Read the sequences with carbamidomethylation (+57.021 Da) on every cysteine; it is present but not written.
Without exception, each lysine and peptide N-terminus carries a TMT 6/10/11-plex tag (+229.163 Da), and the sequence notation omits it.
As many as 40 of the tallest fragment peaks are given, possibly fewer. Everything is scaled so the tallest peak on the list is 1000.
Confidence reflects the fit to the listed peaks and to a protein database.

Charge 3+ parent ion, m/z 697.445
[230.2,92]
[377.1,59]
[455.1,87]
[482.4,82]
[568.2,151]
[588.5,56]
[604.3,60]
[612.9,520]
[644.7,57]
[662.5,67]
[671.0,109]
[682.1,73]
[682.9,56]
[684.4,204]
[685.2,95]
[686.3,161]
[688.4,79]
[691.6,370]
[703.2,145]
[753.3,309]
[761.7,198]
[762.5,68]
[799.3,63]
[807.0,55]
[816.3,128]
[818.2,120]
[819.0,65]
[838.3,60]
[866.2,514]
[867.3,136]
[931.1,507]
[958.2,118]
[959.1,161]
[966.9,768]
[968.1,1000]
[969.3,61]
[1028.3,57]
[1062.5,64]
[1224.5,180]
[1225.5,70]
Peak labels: 703.2 [y4], 816.3 [y5 +L], 1028.3 [y7 +LV], 1224.5 [y9 +PV], 612.9 [y9^2], 761.7 [y12^2 +QGI], 818.2 [y13^2 +L], 455.1 [b2 +PQ], 568.2 [b3 +L], 753.3 [b5 +QG], 866.2 [b6 +I], 482.4 [b7^2 +P], 1062.5 [b8 +V], 959.1 [b14^2], 799.3 [y5-17], 838.3 [a6], 691.6 [prec-18^3], 867.3 [b6+i], 1225.5 [y9+i]
Rank 1: PQLQGIPVLVLGNKR
Certainty: 99%
Chemical formula: C90[13C]8H170N24[15N]2O23; Monoisotopic mass: 2089.3141 Da; Matched intensity: 47%; Cleavages seen: 9 of 14; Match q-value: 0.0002; Order not fixed by the main ion series: P1-Q2, Q4-G5, L9-V10, G12-K14

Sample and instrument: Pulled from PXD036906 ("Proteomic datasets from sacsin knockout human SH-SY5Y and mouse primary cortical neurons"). The material is from Mus musculus. The proteins underwent trypsin digestion. For these spectra the fragmentation method was CID. Fragments were measured at unit resolution, so match them within 0.5 m/z.